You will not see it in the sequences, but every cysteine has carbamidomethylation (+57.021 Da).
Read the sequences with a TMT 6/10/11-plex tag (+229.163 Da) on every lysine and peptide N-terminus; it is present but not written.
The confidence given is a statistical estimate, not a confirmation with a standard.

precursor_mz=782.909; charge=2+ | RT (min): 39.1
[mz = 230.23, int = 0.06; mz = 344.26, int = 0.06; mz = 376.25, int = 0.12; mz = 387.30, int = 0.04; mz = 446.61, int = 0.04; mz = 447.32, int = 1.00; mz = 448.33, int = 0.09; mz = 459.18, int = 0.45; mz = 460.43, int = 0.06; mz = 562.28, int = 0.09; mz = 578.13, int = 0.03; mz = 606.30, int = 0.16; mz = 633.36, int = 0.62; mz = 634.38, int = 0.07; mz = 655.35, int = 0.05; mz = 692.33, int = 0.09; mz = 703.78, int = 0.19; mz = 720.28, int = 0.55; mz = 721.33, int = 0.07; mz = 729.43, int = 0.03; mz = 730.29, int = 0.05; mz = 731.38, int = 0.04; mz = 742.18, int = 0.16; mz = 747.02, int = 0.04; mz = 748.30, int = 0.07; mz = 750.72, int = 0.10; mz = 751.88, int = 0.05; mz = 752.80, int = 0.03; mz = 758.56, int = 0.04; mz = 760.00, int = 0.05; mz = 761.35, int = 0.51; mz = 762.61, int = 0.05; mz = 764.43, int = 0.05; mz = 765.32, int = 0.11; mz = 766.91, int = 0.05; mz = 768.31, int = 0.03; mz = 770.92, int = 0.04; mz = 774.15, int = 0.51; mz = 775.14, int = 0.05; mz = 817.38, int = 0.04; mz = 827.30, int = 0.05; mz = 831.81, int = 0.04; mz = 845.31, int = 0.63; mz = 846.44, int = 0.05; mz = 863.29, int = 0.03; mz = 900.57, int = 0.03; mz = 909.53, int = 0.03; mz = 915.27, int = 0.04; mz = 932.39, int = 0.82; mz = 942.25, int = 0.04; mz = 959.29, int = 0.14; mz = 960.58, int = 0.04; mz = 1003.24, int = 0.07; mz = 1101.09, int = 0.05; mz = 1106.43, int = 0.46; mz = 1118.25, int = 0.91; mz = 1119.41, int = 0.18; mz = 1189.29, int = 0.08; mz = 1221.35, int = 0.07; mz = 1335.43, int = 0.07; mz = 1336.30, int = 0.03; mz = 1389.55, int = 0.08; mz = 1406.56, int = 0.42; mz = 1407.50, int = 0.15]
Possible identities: {"NDFNPDADAK": "strong, 90%"}
Modifications: only the fixed ones | Molecular formula: C62[13C]8H107N15[15N]2O23 | Calculated mass: 1563.7935 Da | Intensity explained: 72% | Protein: Annexin A6 (ANXA6, P08133) | Location: 361-370 | Measured neutral mass: 1563.803 Da | Cleavage: one end was not made by the enzyme | Residues whose order the peaks leave open: none
Assignments: b1 at 344.26 | y1 at 376.25 | y2 at 447.32 | y2+i at 448.33 | b2 at 459.18 | y3 at 562.28 | a3 at 578.13 | b3 at 606.30 | y4 at 633.36 | y4+i at 634.38 | a4 at 692.33 | b4 at 720.28 | b4+i at 721.33 | y5-H2O at 730.29 | y5 at 748.30 | precursor-H2O(2+) at 774.15 | b5 at 817.38 | y6-H2O at 827.30 | y6 at 845.31 | y6+i at 846.44 | b6-NH3 at 915.27 | b6 at 932.39 | y7 at 959.29 | b7 at 1003.24 | y8 at 1106.43 | b8 at 1118.25 | b8+i at 1119.41 | b9 at 1189.29

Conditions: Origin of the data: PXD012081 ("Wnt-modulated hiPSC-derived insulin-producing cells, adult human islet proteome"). Sample origin: Homo sapiens. Sample conditions: run type: fraction series; material: hiPSC-derived pancreatic endocrine cells and adult pancreatic islets (mixed in TMT pool); extract: basic pH reversed-phase peptide fraction. Digestion protease: trypsin. Acquired on Orbitrap Fusion with CID. Fragment tolerance: 0.5 m/z.